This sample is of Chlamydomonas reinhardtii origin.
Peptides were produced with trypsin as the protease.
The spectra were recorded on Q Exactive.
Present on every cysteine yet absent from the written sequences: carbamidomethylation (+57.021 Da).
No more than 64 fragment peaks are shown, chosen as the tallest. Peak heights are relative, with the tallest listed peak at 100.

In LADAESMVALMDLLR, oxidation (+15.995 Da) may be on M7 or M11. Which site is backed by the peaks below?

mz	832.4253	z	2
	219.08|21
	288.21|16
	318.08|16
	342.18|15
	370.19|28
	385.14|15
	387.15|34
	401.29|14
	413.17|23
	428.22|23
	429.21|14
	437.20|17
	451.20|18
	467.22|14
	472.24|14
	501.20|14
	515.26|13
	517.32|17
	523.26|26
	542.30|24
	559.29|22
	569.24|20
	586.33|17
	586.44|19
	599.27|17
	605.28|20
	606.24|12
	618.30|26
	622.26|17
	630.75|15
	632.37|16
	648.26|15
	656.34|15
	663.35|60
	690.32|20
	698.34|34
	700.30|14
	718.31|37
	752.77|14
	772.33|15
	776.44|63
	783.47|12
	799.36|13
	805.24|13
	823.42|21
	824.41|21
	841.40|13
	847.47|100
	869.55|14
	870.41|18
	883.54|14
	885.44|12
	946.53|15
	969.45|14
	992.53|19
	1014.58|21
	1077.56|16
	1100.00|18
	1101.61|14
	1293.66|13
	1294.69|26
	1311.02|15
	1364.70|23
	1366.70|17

M11 is the modified position, so the peptide reads LADAESMVALM[Oxidation]DLLR. Placement on M11 fits y_5 at 663.35, y_6 at 776.44 and y_7 at 847.47; placement on M7 does not.

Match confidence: confident, 99%
Annotated peaks: 847.47 y_7; 776.44 y_6; 663.35 y_5; 718.31 b_7; 387.15 internal ADAE; 1364.70 y_12; 823.42 prec-H2O 2+; 870.41 b_9-H2O; 1077.56 y_9; 946.53 y_8; 700.30 b_7-H2O; 401.29 y_3; 1293.66 y_11; 799.36 b_8-H2O; 783.47 y_7-CH4SO